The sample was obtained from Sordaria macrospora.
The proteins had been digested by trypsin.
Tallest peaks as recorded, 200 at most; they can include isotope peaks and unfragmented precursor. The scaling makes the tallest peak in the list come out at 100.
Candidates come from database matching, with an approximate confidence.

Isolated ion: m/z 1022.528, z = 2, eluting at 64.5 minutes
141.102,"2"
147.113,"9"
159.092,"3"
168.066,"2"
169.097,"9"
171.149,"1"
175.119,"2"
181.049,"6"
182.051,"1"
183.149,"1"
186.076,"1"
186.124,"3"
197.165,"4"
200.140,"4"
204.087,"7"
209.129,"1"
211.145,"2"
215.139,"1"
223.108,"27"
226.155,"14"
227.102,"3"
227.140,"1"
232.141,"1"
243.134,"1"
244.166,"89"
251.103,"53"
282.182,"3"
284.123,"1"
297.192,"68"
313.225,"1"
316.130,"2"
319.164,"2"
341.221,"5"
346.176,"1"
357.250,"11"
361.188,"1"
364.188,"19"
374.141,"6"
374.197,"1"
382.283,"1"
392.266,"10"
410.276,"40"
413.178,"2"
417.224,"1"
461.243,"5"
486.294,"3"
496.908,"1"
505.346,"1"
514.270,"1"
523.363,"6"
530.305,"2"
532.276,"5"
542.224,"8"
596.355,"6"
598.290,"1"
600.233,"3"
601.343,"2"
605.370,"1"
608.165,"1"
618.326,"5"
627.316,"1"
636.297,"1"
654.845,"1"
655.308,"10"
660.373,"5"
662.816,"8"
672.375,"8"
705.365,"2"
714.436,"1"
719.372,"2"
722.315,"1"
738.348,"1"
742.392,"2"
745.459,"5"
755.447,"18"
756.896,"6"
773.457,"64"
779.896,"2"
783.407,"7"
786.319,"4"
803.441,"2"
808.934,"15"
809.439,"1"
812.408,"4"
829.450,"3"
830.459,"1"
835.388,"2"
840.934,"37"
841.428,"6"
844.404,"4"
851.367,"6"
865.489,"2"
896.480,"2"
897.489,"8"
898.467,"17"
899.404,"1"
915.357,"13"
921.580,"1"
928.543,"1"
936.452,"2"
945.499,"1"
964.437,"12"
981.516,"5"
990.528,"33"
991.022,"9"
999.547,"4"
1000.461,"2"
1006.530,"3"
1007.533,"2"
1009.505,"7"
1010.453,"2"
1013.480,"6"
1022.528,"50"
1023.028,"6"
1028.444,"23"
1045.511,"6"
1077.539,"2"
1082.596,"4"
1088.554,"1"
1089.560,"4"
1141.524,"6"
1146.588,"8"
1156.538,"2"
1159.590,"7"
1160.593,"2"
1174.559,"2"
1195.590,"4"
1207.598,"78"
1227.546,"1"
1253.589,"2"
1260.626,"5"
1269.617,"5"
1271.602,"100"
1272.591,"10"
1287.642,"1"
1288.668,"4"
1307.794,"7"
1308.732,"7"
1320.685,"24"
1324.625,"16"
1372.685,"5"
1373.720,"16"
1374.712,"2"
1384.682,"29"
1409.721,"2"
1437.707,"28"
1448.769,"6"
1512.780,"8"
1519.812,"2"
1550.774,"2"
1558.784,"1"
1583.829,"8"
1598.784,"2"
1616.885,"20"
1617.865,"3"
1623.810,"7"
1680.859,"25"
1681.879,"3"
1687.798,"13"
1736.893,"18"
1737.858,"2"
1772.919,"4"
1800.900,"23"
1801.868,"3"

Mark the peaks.
int. PA-CO = 141.102, y1 = 147.113, imm W = 159.092, int. PA = 169.097, int. LP-CO = 183.149, int. AK = 200.140, int. LP = 211.145, int. EI-CO = 215.139, a2 = 223.108, y2-H2O = 226.155, int. PE = 227.102, y2-NH3 = 227.140, int. EI = 243.134, y2 = 244.166, b2 = 251.103, int. LPA = 282.182, int. PAK = 297.192, int. AKL = 313.225, int. EW = 316.130, b3-H2O = 346.176, y3 = 357.250, b3 = 364.188, int. PEM(ox) = 374.141, int. LPAK = 410.276, b4 = 461.243, y4 = 486.294, b5-H2O = 514.270, b5 = 532.276, int. PEWE = 542.224, int. PEM(ox)PE = 600.233, y10++ = 636.297, int. PEWEI = 655.308, b6 = 660.373, y5 = 672.375, a7 = 745.459, b7-H2O = 755.447, y12++ = 756.896, b7 = 773.457, b13++ = 779.896, y6-H2O = 783.407, int. PEM(ox)PEW = 786.319, y14-CH4SO++ = 808.934, y14-CH4SO++ 13C = 809.439, b14-H2O++ = 835.388, y14++ = 840.934, y14++ 13C = 841.428, b14++ = 844.404, y15++ = 897.489, y7 = 898.467, precursor-CH4SO++ = 990.528, precursor-CH4SO++ 13C = 991.022, b9 = 999.547, precursor++ = 1022.528, precursor++ 13C = 1023.028, y8 = 1045.511, b10-CH4SO = 1082.596, b10 = 1146.588, y9-H2O = 1156.538, y9 = 1174.559, y10-CH4SO = 1207.598, y10-H2O = 1253.589, y10 = 1271.602, y11-CH4SO = 1320.685, b12 = 1372.685, y11 = 1384.682, y12 = 1512.780, y13-CH4SO = 1519.812, b13 = 1558.784, y13 = 1583.829, b14-CH4SO = 1623.810, y14 = 1680.859, b14 = 1687.798, b15-CH4SO = 1736.893, b15 = 1800.900

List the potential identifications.
SYLPAKLPEM(ox)PEWEIPK
How sure: 0.99

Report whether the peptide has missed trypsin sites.
Missed cleavage count: 1; located after K6.

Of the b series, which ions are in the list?
b2, b3, b4, b5, b6, b7, b9, b10, b12, b13, b14 and b15.